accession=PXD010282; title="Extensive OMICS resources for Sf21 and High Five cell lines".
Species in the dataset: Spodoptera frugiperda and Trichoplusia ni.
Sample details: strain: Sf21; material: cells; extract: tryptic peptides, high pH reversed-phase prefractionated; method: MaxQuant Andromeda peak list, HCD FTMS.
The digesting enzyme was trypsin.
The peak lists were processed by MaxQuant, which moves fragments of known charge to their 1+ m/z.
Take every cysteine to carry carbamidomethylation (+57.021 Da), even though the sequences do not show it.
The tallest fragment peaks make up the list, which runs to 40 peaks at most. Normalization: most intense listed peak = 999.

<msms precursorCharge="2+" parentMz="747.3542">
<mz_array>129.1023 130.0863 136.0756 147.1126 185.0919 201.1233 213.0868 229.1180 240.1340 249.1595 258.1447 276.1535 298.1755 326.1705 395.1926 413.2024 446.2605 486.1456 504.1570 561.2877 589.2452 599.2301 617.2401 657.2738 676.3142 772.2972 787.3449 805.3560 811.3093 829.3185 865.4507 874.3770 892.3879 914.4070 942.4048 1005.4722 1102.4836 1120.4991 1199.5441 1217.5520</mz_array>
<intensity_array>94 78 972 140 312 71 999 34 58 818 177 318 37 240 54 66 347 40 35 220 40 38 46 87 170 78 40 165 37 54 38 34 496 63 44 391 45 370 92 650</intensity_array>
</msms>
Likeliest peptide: IYPDLSEDDGIEK [0.99]
Mods: none; Source protein: LOW QUALITY PROTEIN: tetratricopeptide repeat protein 1-like (LOC118278564, A0A9R0DHP4); Location: 64-76; Organism: Spodoptera frugiperda
Explained peaks:
147.1126  y1
276.1535  y2
446.2605  y4
561.2877  y5
676.3142  y6
805.3560  y7
892.3879  y8
1005.4722  y9
1120.4991  y10
1217.5520  y11
129.1023  y1-H2O
130.0863  y1-NH3
258.1447  y2-H2O
787.3449  y7-H2O
874.3770  y8-H2O
1102.4836  y10-H2O
1199.5441  y11-H2O
249.1595  a2
185.0919  int PD-CO
201.1233  int LS
213.0868  int PD
229.1180  int DL
326.1705  int PDL
413.2024  int PDLS
657.2738  int PDLSED
136.0756  immonium Y